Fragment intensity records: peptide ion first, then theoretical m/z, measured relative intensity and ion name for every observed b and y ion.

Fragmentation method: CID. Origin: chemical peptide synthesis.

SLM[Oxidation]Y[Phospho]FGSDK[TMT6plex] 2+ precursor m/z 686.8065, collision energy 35
mz:348.159 relInt:0.030 assignment:b3
mz:376.276 relInt:0.230 assignment:y1
mz:391.716 relInt:0.020 assignment:y5(2+)
mz:491.303 relInt:0.150 assignment:y2
mz:578.335 relInt:0.190 assignment:y3
mz:586.748 relInt:1.000 assignment:y7(2+)
mz:591.188 relInt:0.340 assignment:b4
mz:635.356 relInt:0.660 assignment:y4
mz:643.290 relInt:0.060 assignment:y8(2+)
mz:738.257 relInt:0.340 assignment:b5
mz:782.425 relInt:0.550 assignment:y5
mz:795.278 relInt:0.100 assignment:b6
mz:882.310 relInt:0.060 assignment:b7
mz:997.337 relInt:0.130 assignment:b8
mz:1025.454 relInt:0.270 assignment:y6
mz:1172.490 relInt:0.030 assignment:y7

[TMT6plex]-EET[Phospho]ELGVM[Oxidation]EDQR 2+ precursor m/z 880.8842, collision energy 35
mz:303.178 relInt:0.520 assignment:y2
mz:359.213 relInt:0.050 assignment:b1
mz:418.204 relInt:0.040 assignment:y3
mz:488.255 relInt:0.110 assignment:b2
mz:547.247 relInt:0.030 assignment:y4
mz:669.269 relInt:0.020 assignment:b3
mz:694.282 relInt:0.110 assignment:y5
mz:701.781 relInt:0.090 assignment:y11(2+)
mz:793.351 relInt:0.050 assignment:y6
mz:798.312 relInt:0.090 assignment:b4
mz:850.372 relInt:1.000 assignment:y7
mz:911.396 relInt:0.220 assignment:b5
mz:963.456 relInt:0.140 assignment:y8
mz:968.418 relInt:0.060 assignment:b6
mz:1067.486 relInt:0.140 assignment:b7
mz:1092.499 relInt:0.260 assignment:y9
mz:1214.521 relInt:0.030 assignment:b8
mz:1273.513 relInt:0.020 assignment:y10
mz:1343.564 relInt:0.050 assignment:b9
mz:1458.591 relInt:0.300 assignment:b10
mz:1586.649 relInt:0.010 assignment:b11

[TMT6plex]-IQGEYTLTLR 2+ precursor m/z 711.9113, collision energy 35
mz:288.203 relInt:0.060 assignment:y2
mz:343.254 relInt:0.380 assignment:b1
mz:389.251 relInt:0.050 assignment:y3
mz:471.313 relInt:0.310 assignment:b2
mz:502.335 relInt:0.070 assignment:y4
mz:528.334 relInt:0.060 assignment:b3
mz:540.788 relInt:0.010 assignment:y9(2+)
mz:603.382 relInt:0.060 assignment:y5
mz:657.377 relInt:0.490 assignment:b4
mz:766.446 relInt:0.490 assignment:y6
mz:820.440 relInt:0.270 assignment:b5
mz:895.488 relInt:0.080 assignment:y7
mz:921.488 relInt:0.400 assignment:b6
mz:952.510 relInt:0.650 assignment:y8
mz:1034.572 relInt:0.270 assignment:b7
mz:1080.568 relInt:1.000 assignment:y9
mz:1135.620 relInt:0.310 assignment:b8
mz:1248.704 relInt:0.150 assignment:b9